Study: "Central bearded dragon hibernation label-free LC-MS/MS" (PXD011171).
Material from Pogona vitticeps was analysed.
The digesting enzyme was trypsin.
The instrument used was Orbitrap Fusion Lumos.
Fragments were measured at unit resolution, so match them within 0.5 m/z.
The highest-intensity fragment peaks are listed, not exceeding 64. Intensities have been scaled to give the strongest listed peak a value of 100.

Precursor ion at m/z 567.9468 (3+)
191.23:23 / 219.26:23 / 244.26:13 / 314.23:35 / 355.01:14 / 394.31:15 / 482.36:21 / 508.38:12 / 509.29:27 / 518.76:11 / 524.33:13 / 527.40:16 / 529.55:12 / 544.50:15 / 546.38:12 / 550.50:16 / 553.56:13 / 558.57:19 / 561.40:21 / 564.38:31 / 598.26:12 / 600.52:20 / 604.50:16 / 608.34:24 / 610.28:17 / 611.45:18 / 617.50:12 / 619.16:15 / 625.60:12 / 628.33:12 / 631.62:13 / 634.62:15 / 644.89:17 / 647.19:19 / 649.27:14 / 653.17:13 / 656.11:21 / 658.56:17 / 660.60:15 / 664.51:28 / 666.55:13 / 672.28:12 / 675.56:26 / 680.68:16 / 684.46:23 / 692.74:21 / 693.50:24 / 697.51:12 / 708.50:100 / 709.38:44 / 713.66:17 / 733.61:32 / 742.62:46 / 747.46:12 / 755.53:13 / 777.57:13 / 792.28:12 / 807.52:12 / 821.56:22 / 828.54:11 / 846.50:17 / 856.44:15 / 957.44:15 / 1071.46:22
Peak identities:
394.31,y(3)
509.29,y(4)
608.34,y(5)
709.38,y(6)
856.44,y(7)
957.44,y(8)
1071.46,y(9)
600.52,y(10)^2+
664.51,y(11)^2+
742.62,y(13)^2+
219.26,b(2)
846.50,b(8)
733.61,y(13)-H2O^2+
828.54,b(8)-H2O
191.23,a(2)
Match: AFVGQKNTFTVDC(cam)SK
ID confidence: firm
Mods: carbamidomethylation on C13 | Chemical formula: C74H116N20O24S | Calculated monoisotopic mass: 1700.8192 Da | Error: -0.4 ppm | Share of listed intensity explained: 29% | Backbone bonds with an ion: 10 of 14 | Taxon: Pogona vitticeps | Precursor neutral mass: 1700.819 Da